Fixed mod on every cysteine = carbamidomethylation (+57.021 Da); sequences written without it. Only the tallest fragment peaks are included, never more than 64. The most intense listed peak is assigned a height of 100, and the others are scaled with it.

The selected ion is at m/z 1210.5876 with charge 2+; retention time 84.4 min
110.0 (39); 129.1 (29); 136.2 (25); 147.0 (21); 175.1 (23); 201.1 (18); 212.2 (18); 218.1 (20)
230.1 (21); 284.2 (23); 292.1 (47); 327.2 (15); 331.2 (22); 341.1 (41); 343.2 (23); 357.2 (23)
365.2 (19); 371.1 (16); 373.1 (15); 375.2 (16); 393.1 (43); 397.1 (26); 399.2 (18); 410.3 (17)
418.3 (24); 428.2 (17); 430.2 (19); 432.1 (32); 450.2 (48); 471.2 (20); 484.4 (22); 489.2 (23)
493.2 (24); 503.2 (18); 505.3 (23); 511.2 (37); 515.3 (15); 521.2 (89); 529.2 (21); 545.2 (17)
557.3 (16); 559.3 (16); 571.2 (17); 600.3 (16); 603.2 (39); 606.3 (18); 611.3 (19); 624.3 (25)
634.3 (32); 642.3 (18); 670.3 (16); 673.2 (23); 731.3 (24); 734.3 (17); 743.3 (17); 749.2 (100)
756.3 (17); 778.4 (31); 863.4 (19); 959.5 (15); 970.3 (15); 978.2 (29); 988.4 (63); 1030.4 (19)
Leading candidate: ETQSTLDQLNAQIDEMNASIAK, 90%
Calculated monoisotopic mass: 2419.1537 Da; Explained intensity: 22%; Cleavages seen: 8 of 21; Stretches of unproven order: E1-D14
Matched peaks: 147.0 -> y1+ | 218.1 -> y2+ | 331.2 -> y3+ | 341.1 -> b3-H2O+ | 418.3 -> y4+ | 428.2 -> b4-H2O+ | 471.2 -> y5-H2O+ | 489.2 -> y5+ | 529.2 -> b5-H2O+ | 603.2 -> y6+ | 642.3 -> b6-H2O+ | 734.3 -> y7+ | 863.4 -> y8+ | 988.4 -> y18++ or a9+

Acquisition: The sample derives from Salmonella phage SPN3US. The sample: material: cells; medium: M9CA medium with glucose. Cleaved with trypsin. Instrument | Orbitrap Fusion Lumos. Fragment m/z values are accurate only to about 0.5.